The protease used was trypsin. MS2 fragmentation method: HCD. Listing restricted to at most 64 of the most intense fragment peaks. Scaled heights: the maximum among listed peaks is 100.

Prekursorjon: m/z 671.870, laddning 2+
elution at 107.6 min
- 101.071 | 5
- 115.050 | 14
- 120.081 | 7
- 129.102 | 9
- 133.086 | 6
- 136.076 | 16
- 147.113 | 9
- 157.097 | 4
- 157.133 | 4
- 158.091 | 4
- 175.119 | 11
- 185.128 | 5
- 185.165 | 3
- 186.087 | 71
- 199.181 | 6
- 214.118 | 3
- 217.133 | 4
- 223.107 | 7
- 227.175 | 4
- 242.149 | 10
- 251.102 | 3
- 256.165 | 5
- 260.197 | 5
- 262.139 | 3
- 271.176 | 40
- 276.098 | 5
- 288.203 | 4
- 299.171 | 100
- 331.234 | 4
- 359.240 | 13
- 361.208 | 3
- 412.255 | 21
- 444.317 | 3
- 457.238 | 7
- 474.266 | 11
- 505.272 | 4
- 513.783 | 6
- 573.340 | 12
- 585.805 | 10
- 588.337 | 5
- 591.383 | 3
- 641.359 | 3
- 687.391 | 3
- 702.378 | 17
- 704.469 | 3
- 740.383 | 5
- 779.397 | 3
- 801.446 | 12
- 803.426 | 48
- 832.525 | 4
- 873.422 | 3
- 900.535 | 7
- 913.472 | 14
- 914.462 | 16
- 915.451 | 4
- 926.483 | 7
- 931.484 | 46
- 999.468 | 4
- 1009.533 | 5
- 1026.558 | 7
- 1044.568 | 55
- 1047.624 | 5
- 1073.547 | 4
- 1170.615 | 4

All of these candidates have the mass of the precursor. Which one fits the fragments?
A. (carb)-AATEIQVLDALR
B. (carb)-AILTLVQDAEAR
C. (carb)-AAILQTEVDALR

Candidate C, (carb)-AAILQTEVDALR. b and y ion matches: 6 for A, 2 for B and 14 for C.

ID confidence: very high, 99%
Explained peaks: 175.119 -> y1, 288.203 -> y2, 359.240 -> y3, 474.266 -> y4, 573.340 -> y5, 702.378 -> y6, 803.426 -> y7, 931.484 -> y8, 1044.568 -> y9, 115.050 -> b1, 186.087 -> b2, 299.171 -> b3, 412.255 -> b4, 641.359 -> b6, 457.238 -> y4-NH3, 913.472 -> y8-H2O, 914.462 -> y8-NH3, 1026.558 -> y9-H2O, 513.783 -> y9-H2O++, 158.091 -> a2, 271.176 -> a3, 157.133 -> internal AI-CO, 185.128 -> internal AI, 199.181 -> internal IL-CO, 227.175 -> internal IL, 242.149 -> internal LQ, 101.071 -> immonium Q